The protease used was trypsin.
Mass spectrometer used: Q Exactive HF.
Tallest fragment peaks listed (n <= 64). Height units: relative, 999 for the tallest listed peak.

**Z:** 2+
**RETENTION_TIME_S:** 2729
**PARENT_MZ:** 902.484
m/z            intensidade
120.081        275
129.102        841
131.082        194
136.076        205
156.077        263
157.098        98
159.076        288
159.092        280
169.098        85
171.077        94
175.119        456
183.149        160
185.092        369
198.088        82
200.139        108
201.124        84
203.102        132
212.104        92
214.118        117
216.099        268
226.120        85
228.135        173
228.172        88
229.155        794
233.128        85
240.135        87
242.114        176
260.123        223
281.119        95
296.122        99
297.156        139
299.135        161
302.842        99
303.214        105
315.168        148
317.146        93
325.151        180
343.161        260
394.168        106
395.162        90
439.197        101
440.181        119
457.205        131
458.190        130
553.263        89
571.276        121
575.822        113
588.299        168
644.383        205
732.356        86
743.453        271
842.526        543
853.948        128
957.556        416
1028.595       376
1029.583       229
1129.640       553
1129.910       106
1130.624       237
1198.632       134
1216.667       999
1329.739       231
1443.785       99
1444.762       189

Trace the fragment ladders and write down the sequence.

The neutral mass is 1802.953 Da for the 2+ precursor at m/z 902.484.

y series, read from the C-terminus, beginning at water plus a proton (19.018):
y1 175.119: +156.101 = R
y2 303.214: +128.095 = K
y(n) 644.383: +341.169 = a stretch of undetermined residues
y(n) 743.453: +99.070 = V
y(n) 842.526: +99.073 = V
y(n) 957.556: +115.030 = D
y(n) 1028.595: +71.039 = A
y(n) 1129.640: +101.045 = T
y(n) 1216.667: +87.027 = S
y(n) 1329.739: +113.072 = L/I
y(n) 1443.785: +114.046 = N
What remains between the final y ion and the whole peptide (MH+)? 360.18 = a stretch of undetermined residues

b ions in order from the N-terminus, measured from a proton (1.007):
b2 159.076: +158.069 = a gap consistent with A + S, or G + T
b3 260.123: +101.047 = T
b(n) 588.299: +328.176 = a stretch of undetermined residues

Between the cleavages of b 260.123 and y 1443.785, by the precursor mass: 101.06 = T

The steps fix <158.069>TTNLSTADVV<341.169>KR, where a mass stands for residues that they leave open. Leu and Ile weigh the same, so both are written L.

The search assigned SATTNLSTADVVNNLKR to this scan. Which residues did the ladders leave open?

SA accounts for the 158.069 gap (calc. 158.069).
NNL accounts for the 341.169 gap (calc. 341.170).
The peptide's calculated mass is 1802.949 Da.

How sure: confident
Fragment matches:
a2 131.082
b2 159.076
y1 175.119
internal TT-H2O 185.092
internal TN-H2O 198.088
internal NL-CO 200.139
internal LS 201.124
internal TT 203.102
internal VN 214.118
internal TN 216.099
internal NL 228.135
b3-H2O 242.114
b3 260.123
internal NLS-H2O 297.156
internal TTN-H2O 299.135
y2 303.214
internal NLS 315.168
internal TTN 317.146
b4-H2O 343.161
b5-H2O 457.205
b5-NH3 458.190
b6-NH3 571.276
b6 588.299
y5 644.383
y6 743.453
y7 842.526
y8 957.556
y9 1028.595
y10 1129.640
y11-H2O 1198.632
y11 1216.667
y12 1329.739
y13 1443.785